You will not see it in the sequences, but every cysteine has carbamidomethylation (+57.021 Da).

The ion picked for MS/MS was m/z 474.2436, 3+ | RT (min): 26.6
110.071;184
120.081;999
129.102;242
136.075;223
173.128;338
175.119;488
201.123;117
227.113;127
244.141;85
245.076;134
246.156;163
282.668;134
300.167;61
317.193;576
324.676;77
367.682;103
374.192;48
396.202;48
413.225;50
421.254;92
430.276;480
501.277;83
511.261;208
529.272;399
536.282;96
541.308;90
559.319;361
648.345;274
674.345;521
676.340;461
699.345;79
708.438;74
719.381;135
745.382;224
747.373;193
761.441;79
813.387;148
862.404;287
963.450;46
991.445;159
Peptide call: SRPTSFADELAAR, 0.99
PTMs: none
Calculated monoisotopic mass: 1419.7106 Da
Intensity explained: 76%
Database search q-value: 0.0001
Neutral mass: 1419.709 Da
Assignments: 120.081 [F immonium] | 175.119 [y1] | 227.113 [b2-NH3] | 244.141 [b2] | 245.076 [internal DE] | 246.156 [y2] | 300.167 [y3-NH3] | 317.193 [y3] | 374.192 [b7++] | 430.276 [y4] | 501.277 [a5] | 511.261 [b5-H2O] | 529.272 [b5] | 541.308 [y5-H2O] | 559.319 [y5] | 648.345 [a6] | 674.345 [y6] | 676.340 [b6] | 719.381 [a7] | 745.382 [y7] | 747.373 [b7] | 862.404 [b8] | 963.450 [a9] | 991.445 [b9]

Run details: organism=Homo sapiens. The study asks how cells balance plasma membrane budding and late endosome fusion in extracellular vesicle release, following up a CRISPRa screen that identified MARCKSL1 as a regulator of CD63 surface display. These runs are gel bands from TurboID proximity biotinylation pull-downs used to find MARCKSL1 interaction partners in human cells. The proteins were cleaved with trypsin. Fragmentation was done with HCD.